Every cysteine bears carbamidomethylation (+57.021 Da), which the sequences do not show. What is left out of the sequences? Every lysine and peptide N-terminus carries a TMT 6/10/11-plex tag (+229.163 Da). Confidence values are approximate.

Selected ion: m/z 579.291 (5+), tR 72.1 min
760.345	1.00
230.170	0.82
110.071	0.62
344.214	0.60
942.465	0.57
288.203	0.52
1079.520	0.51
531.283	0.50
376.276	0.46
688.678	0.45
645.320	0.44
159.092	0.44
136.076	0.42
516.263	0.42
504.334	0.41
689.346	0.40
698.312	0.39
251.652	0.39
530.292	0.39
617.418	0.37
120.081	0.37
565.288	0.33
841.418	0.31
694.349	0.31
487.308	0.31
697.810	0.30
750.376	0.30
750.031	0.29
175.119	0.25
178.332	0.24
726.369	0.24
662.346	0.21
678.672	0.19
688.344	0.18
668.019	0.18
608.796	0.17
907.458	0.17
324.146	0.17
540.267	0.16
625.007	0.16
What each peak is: imm(H) at 110.07 | imm(F) at 120.08 | imm(Y) at 136.08 | imm(W) at 159.09 | y1 at 175.12 | intact tag at 230.17 | y2 at 288.20 | internal WH at 324.15 | b1 at 344.21 | internal EK at 487.31 | b2 at 530.29 | y4 at 531.28 | y8++ at 540.27 | y9++ at 608.80 | y12+++ at 625.01 | b3 at 645.32 | y13+++ at 668.02 | b7++ at 689.35 | y5 at 694.35 | b4 at 760.35 | y6 at 841.42 | b10++ at 907.46 | y7 at 942.47 | y8 at 1079.52
Putative IDs:
1. NWDDMEKIWHHTFYNELR, probability 99%
Modifications: only the fixed ones
Chemical formula: C127[13C]8H192N32[15N]2O35S
Calculated mass: 2891.4219 Da
Bond coverage: 15 of 17
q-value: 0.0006
Cleavage: one end was not made by the enzyme
Residues whose order the peaks leave open: I8-W9, N15-E16

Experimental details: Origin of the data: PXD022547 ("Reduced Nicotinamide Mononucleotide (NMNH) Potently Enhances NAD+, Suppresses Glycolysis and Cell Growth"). In terms of species, the sample is from Homo sapiens. Sample conditions: material: cultured cells. Digestion of the proteins employed trypsin. The fragmentation method was HCD, and the measurements were made on Orbitrap Fusion Lumos.